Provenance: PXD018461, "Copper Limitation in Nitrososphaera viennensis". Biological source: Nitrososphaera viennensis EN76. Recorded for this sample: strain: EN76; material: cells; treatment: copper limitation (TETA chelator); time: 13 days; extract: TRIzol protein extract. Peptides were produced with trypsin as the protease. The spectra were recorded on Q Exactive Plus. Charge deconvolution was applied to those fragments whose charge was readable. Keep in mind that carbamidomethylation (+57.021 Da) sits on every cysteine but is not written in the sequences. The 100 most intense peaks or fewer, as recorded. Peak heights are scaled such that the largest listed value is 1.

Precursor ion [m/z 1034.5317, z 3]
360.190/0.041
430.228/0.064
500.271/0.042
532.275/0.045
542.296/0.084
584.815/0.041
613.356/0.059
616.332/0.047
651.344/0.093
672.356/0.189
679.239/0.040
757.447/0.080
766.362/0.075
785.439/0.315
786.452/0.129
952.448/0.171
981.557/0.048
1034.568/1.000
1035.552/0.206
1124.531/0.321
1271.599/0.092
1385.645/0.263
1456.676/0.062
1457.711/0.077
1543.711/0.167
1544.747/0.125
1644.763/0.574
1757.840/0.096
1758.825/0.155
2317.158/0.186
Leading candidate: ATKEEILPVYSIITSANFTAWDNDFKK
Match confidence: 0.99
Other candidates: none
Precursor error: -0.8 ppm
Bonds covered: 15 of 26
From protein: Helicase domain protein (NVIE_009160, A0A060HNJ9)
Neutral mass: 3100.573 Da
Order not fixed by the main ion series: A1-E4, E5-I6, P8-V9, Y10-S11, T19-A20, N23-K27
Annotation: 1644.76 -> y14 | 1124.53 -> y9 | 785.44 -> b7 | 1385.65 -> y11 | 672.36 -> b6 | 2317.16 -> y20 | 952.45 -> y7 | 1543.71 -> y13 | 1757.84 -> y15 | 651.34 -> y5 | 1271.60 -> y10 | 757.45 -> a7 | 766.36 -> y6 | 430.23 -> b4 | 1456.68 -> y12 | 981.56 -> b9 | 616.33 -> b11^2+ | 500.27 -> internal-KEEI | 360.19 -> internal-PVY